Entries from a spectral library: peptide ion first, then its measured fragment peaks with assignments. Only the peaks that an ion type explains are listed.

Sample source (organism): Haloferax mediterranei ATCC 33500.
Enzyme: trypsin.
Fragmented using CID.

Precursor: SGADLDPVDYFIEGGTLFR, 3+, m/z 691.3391
70.064 100 imm P
72.080 110 imm V
74.059 54 imm T
86.095 999 imm L/I
102.053 106 imm E
120.079 793 imm F
121.085 92 imm F iso1
136.076 402 imm Y
145.059 82 b2
216.095 203 b3
312.151 65 int. DPV
322.185 147 y2
331.122 89 b4
416.214 99 a5
427.180 45 int. DPVD
435.269 39 y3
444.212 98 b5
446.752 65 y8 2+
475.214 44 int. PVDY
536.313 87 y4
559.231 187 b6
593.334 152 y5
632.350 44 y6-H2O
650.361 712 y6
779.405 501 y7
870.380 180 b9
892.487 171 y8
1033.432 183 b10
1039.539 45 y9
1180.505 193 b11
Estimated confidence: 99%

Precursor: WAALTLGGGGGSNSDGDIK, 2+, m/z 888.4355
84.081 144 imm K-NH3
86.094 165 imm L/I
147.113 255 y1
187.144 146 int. LT-CO
215.139 198 int. LT
258.125 491 b2
260.193 314 y2
329.161 999 b3
432.244 136 y4
442.246 211 b4
525.282 206 b5-H2O
543.291 356 b5
656.376 315 b6
695.396 131 b7-H2O
724.349 146 y16 2+
750.866 217 y17-H2O 2+
949.419 129 y10
1006.444 236 y11
1063.456 528 y12
1120.485 776 y13
1233.578 192 y14
1334.615 476 y15
Estimated confidence: 99%

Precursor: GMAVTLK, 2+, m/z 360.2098
104.049 88 imm M
147.111 235 y1
161.074 999 a2
189.067 369 b2
260.104 129 b3
260.193 50 y2
266.173 16 y5 2+
331.694 80 y6 2+
460.314 111 y4
513.336 31 y5-H2O
531.350 801 y5
Estimated confidence: 95%